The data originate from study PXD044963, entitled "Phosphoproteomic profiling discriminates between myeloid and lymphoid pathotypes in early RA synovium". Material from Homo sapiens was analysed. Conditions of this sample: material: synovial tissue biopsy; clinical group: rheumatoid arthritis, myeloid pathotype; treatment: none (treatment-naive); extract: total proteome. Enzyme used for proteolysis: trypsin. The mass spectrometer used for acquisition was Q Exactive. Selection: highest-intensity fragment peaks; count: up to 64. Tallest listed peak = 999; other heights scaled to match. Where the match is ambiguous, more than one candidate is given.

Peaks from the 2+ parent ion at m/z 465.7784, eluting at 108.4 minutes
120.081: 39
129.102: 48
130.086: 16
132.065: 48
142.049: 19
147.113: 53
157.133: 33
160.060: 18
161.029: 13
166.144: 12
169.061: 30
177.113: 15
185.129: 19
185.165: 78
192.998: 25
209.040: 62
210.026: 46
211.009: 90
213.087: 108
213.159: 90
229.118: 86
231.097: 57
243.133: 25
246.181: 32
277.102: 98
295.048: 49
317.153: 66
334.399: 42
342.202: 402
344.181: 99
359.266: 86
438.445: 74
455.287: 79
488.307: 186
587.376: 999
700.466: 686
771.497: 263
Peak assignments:
147.113 y1
359.266 y3
587.376 y5
700.466 y6
231.097 b2
344.181 b3
129.102 y1-H2O
130.086 y1-NH3
213.087 b2-H2O
185.165 LV-CO internal
213.159 LV internal
229.118 ID internal
243.133 EI internal
342.202 IDL internal
Suggested sequence: TEIDLVLK (good, 85%)
PTMs: none
Molecular formula: C42H75N9O14
Calculated monoisotopic mass: 929.5433 Da
Error: -1.2 ppm
Intensity explained: 68%
Bonds covered: 4 of 7
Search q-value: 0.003
Taxon: Homo sapiens
Precursor neutral mass: 929.542 Da
Order taken from the database: T1-E2, D4-L5, V6-L7